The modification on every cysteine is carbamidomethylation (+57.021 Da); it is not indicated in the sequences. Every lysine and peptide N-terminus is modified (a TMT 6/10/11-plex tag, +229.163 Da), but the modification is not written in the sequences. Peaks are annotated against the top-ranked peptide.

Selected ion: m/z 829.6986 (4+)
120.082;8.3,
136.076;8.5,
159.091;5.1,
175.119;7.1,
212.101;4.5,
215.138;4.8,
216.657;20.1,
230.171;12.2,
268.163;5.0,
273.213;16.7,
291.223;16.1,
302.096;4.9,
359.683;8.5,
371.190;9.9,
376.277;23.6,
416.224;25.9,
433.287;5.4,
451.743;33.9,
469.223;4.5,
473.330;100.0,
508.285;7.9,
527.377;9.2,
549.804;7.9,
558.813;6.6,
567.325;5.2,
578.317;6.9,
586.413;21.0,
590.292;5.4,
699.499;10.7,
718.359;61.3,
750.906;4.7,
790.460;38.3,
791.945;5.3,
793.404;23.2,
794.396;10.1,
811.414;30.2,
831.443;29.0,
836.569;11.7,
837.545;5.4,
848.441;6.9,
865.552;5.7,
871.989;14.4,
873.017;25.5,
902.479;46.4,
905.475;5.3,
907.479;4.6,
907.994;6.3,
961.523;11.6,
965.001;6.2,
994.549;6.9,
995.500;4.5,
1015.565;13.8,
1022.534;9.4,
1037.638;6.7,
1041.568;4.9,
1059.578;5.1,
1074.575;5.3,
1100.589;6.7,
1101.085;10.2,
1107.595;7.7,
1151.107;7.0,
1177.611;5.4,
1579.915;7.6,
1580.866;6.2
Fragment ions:
mz,ion
376.277,y1
473.330,y2
586.413,y3
699.499,y4
1579.915,y11
790.460,y11²⁺
871.989,y12²⁺
1022.534,y15²⁺
1100.589,y17²⁺
1151.107,y18²⁺
718.359,b6
831.443,b7
902.479,b8
1015.565,b9
215.138,int LT
120.082,F immonium
136.076,Y immonium
230.171,whole tag
1101.085,y17²⁺+i
Proposed peptides:
#1 SGTDGAIALTGVDDAYPLEEFQHLLPK (0.99)
Modifications: only the fixed ones
Elemental formula: C144[13C]8H237N33[15N]2O47
Precursor mass error: +6.4 ppm
Protein match: Xaa-Pro aminopeptidase 3 (Xpnpep3, B5DEQ3)
Position in protein: 168-194
Taxon: Rattus norvegicus
Order taken from the database: S1-A6, G11-V12, D13-A15, P17-H23

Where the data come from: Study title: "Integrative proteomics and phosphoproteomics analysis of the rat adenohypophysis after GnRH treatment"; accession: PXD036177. The sample under study is from Rattus norvegicus. Sample conditions: material: adenohypophysis; multiplexed conditions: negative control and GnRH (gonadorelin) treated. Peptides were generated by digestion with trypsin. Peptides were fragmented with HCD and the spectra were recorded on Q Exactive HF.